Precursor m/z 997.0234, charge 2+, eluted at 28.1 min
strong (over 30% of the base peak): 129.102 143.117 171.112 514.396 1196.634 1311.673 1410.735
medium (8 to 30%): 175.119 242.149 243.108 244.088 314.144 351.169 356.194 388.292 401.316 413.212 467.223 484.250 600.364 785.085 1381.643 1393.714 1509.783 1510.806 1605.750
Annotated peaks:
m/z 129.102: y1-H2O
m/z 143.117: a2
m/z 171.112: b2
m/z 242.149: b3
m/z 243.108: internal NQ
m/z 314.144: internal ANQ
m/z 356.194: b4
m/z 388.292: y3
m/z 413.212: internal VANQ
m/z 467.223: b5-NH3
m/z 484.250: b5
m/z 600.364: y5
m/z 1196.634: y9
m/z 1311.673: y10
m/z 1393.714: b12
m/z 1410.735: y11
m/z 1509.783: y12
m/z 1605.750: b14
Hits:
1) AVANQVVDNYYRPDLKK - 90%
Monoisotopic mass: 1992.0429 Da
Precursor error: -5.3 ppm
Intensity explained: 70%
Backbone bonds with an ion: 9 of 16
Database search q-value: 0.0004
Source protein: Large ribosomal subunit protein eL28z (RPL28A, O82204)
Protein's organism: Arabidopsis thaliana
Neutral mass: 1992.032 Da
Residues the ladder does not order: A1-V2, N9-R12, P13-D14, L15-K17

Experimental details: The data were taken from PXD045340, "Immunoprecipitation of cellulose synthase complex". The sample was obtained from Arabidopsis thaliana. The sample: material: seedlings; genotype: expressing LTi6b-GFP; treatment: control bait LTi6b-GFP; time: 10 days old; extract: GFP-Trap immunoprecipitation, on-bead trypsin digest. The peptides come from proteins digested with trypsin. Instrument and fragmentation method: Q Exactive, HCD.